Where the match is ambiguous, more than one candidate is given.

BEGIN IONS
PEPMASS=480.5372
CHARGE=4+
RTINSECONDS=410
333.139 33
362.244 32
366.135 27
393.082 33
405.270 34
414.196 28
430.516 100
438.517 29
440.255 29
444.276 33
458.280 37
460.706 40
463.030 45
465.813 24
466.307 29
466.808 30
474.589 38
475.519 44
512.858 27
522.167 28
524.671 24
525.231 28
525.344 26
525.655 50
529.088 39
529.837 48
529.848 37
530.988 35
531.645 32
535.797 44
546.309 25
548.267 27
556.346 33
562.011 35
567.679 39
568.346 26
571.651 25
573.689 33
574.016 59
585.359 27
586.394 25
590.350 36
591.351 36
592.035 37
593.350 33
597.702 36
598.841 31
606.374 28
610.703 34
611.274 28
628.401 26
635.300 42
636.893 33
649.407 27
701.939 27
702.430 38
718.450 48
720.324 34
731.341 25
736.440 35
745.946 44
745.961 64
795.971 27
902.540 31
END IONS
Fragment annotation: y5 at 590.35; y6 +K at 718.45; y9++ +KIV at 529.85; y10++ +I at 586.39; y13++ +GSS at 701.94; y15++ +TS at 795.97; y15+++ at 530.99; y16+++ +K at 573.69; y16++++ at 430.52; b17+++ at 591.35; y14-H2O++ at 736.44
Peptide matches: {"AEKTSGSSIKIVKVSKKE": 0.90}
PTMs: none; Molecular formula: C83H151N23O28; Calculated monoisotopic mass: 1918.1099 Da; Precursor mass error: +5.1 ppm; Share of listed intensity explained: 20%; Observed mass: 1918.120 Da; Residues the ladder does not order: A1-E2, T4-S5, G6-S8, K10-V12, V14-K17

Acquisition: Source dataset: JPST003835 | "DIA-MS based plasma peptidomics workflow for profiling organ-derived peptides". Organism(s): Mus musculus. The workflow contained no protease digestion step. Instrument used: timsTOF HT.